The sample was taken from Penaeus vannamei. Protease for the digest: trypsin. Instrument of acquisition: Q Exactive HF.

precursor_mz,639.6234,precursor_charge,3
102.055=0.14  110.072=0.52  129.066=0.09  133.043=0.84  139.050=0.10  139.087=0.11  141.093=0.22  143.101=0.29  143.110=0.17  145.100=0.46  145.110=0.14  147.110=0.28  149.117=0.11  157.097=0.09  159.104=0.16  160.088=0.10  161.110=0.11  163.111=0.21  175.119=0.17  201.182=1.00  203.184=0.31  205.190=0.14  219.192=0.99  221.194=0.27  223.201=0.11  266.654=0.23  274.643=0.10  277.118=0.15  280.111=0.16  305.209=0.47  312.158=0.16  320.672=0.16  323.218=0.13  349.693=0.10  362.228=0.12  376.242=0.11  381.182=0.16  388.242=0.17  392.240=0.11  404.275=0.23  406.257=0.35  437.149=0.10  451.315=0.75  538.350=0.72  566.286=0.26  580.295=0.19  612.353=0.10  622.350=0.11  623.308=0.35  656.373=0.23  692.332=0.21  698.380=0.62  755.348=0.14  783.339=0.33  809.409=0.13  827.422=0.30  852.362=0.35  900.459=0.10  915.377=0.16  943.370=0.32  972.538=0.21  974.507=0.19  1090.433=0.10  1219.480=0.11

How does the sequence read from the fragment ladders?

Precursor m/z 639.6234, charge 3+, neutral mass 1915.848 Da.

The y ladder begins at 19.018 (water plus a proton) and is read from the C-terminus:
y1 451.315: +432.297 = K(+304.21)
y2 538.350: +87.035 = S
y3 698.380: +160.030 = C(+57.02)
y4 827.422: +129.042 = E
Last y ion to MH+: 1089.43 = residues not identified by this step

b-ion series, N-terminus onward, starting at 1.007 (a proton):
b1 406.257: +405.250 = T with the terminal +304.21
b2 566.286: +160.029 = C(+57.02)
b3 623.308: +57.022 = G
b4 783.339: +160.031 = C(+57.02)
b5 943.370: +160.031 = C(+57.02)
b6 1090.433: +147.063 = F
b7 1219.480: +129.047 = E
Spacing between the final b ion and MH+ minus water: 679.37 = residues not identified by this step

matched_peptide = [iTRAQ8plex]-TC[Carbamidomethyl]GC[Carbamidomethyl]C[Carbamidomethyl]FEC[Carbamidomethyl]SK[iTRAQ8plex]; calculated_mass = 1915.851 Da.

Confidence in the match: near certain, 99%
Interpreted peaks:
mz,ion
133.043,immonium C(cam)
451.315,y1
538.350,y2
698.380,y3
305.209,cleaved tag
623.308,b3
406.257,b1
783.339,b4
943.370,b5
827.422,y4
566.286,b2
915.377,a5
102.055,immonium E
755.348,a4
809.409,y4-H2O
1219.480,b7
437.149,int C[Carbamidomethyl]FE
1090.433,b6
349.693,y3 2+